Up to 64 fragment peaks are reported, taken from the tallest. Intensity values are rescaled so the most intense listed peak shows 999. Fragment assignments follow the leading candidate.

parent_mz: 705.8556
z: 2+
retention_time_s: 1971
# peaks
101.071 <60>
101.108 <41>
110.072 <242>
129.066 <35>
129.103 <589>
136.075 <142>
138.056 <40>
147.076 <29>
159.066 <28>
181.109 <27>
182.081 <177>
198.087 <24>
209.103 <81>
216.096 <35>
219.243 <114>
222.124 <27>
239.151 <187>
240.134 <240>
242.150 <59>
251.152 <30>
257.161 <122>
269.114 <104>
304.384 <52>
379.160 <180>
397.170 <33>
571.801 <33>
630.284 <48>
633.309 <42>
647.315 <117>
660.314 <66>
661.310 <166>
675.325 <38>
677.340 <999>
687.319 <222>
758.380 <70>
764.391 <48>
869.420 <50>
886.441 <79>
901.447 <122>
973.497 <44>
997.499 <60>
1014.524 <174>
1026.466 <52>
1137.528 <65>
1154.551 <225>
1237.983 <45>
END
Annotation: 182.08 [y1+ +Y], 269.11 [y2+ +S], 397.17 [y3+ +Q], 647.32 [y5+ +HL], 1026.47 [y8+ +YTD], 1154.55 [y9+ +K], 257.16 [b2+ +KQ], 764.39 [b6+], 901.45 [b7+ +H], 1014.52 [b8+ +L], 571.80 [b9++ +Q], 379.16 [y3-H2O+], 630.28 [y5-NH3+], 1137.53 [y9-NH3+], 239.15 [b2-H2O+], 240.13 [b2-NH3+], 997.50 [b8-NH3+], 101.11 [a1+], 198.09 [internal QS-H2O], 216.10 [internal QS], 242.15 [internal LQ], 251.15 [internal HL], 101.07 [imm. Q], 110.07 [imm. H], 136.08 [imm. Y]
Best match: KQKYTDHLQSY (near certain, 99%)
Molecular formula: C63H95N17O20
Theoretical neutral mass: 1409.6939 Da
Error: +1.9 ppm
Intensity explained: 48%
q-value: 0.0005
From protein: Exocyst complex component 1 (EXOC1, Q9NV70)
Residues the ladder does not order: K1-Q2, Y4-D6

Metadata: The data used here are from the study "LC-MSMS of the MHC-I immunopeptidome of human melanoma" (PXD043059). The sample was taken from Homo sapiens. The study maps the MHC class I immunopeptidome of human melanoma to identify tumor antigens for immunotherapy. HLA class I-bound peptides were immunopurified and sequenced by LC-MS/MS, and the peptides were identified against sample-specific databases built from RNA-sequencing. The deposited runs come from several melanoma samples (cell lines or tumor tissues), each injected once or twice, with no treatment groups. The sample: extract: MHC class I immunoprecipitated peptides. The experiment did not involve protease digestion of the sample. Acquired on orbitrap.